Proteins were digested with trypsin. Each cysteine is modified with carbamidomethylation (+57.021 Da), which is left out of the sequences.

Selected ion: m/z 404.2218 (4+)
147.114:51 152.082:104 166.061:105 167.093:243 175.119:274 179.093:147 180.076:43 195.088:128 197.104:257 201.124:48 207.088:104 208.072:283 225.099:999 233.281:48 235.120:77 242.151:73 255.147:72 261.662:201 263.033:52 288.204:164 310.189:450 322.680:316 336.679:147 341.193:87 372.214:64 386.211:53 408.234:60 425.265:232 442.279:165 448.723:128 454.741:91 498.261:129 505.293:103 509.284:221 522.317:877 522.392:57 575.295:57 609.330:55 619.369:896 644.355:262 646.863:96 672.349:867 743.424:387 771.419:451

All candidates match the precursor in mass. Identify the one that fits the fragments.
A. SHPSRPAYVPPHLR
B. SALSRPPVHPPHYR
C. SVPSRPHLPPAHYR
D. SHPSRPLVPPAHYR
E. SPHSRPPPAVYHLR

Option A: SHPSRPAYVPPHLR.

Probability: 0.99
Annotation: b2 225.099 | y5 619.369 | y4 522.317 | PSRPAY internal 672.349 | y5 2+ 310.189 | y1 175.119 | a2 197.104 | y3 425.265 | PSRPA internal 509.284 | y4 2+ 261.662 | y2 288.204 | b9 2+ 498.261 | b8 2+ 448.723 | b2-H2O 207.088 | y4-NH3 505.293 | y11 2+ 646.863 | PSR internal 341.193 | HP internal 235.120 | y3-NH3 408.234